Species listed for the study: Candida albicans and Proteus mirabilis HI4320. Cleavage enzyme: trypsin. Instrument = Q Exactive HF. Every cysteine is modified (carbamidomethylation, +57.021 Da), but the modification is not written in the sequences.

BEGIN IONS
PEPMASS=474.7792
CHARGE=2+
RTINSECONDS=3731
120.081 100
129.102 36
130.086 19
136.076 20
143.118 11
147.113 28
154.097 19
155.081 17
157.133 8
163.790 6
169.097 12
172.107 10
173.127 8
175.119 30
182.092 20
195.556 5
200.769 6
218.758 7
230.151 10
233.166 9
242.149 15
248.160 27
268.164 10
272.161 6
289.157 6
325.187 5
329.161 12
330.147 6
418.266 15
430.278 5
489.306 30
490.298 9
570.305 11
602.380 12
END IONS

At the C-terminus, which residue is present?
Lysine, written K.

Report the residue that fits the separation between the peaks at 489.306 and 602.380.
The two peaks differ by 113.074; this matches leucine or isoleucine (L/I), residue mass 113.084.

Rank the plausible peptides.
QAFLAGLTK - 99%

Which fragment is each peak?
147.113 y1; 248.160 y2; 418.266 y4; 489.306 y5; 602.380 y6; 129.102 y1-H2O; 130.086 y1-NH3; 230.151 y2-H2O; 182.092 b2-H2O; 329.161 b3-H2O; 330.147 b3-NH3; 570.305 b6-H2O; 172.107 a2; 242.149 int(LAG); 272.161 int(GLT); 120.081 immonium F